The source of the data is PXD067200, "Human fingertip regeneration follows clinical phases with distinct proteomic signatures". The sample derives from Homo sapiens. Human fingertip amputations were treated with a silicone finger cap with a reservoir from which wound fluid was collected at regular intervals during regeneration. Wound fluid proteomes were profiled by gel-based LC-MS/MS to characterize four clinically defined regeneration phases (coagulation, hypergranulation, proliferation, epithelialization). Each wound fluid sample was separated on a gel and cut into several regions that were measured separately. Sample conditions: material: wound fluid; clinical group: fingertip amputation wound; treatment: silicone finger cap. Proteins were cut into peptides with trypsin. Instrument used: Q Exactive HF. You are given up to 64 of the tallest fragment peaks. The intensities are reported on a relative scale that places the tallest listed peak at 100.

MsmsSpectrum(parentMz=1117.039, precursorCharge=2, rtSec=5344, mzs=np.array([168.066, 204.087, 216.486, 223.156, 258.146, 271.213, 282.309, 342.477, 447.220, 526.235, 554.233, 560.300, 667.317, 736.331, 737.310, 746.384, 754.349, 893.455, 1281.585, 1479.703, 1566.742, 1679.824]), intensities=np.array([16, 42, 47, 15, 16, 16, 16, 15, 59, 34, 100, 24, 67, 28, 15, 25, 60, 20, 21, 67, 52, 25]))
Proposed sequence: [Delta:H(2)C(2)]-EGFGHLSPTGTTEFWLGNEK (0.35)
Neutral mass: 2232.063 Da
Fragment ions: 554.233 -> b5 | 667.317 -> b6 | 1479.703 -> y13 | 754.349 -> b7 | 447.220 -> y4 | 1566.742 -> y14 | 736.331 -> b7-H2O | 746.384 -> y6 | 1679.824 -> y15 | 560.300 -> y5 | 893.455 -> y7 | 258.146 -> y2-H2O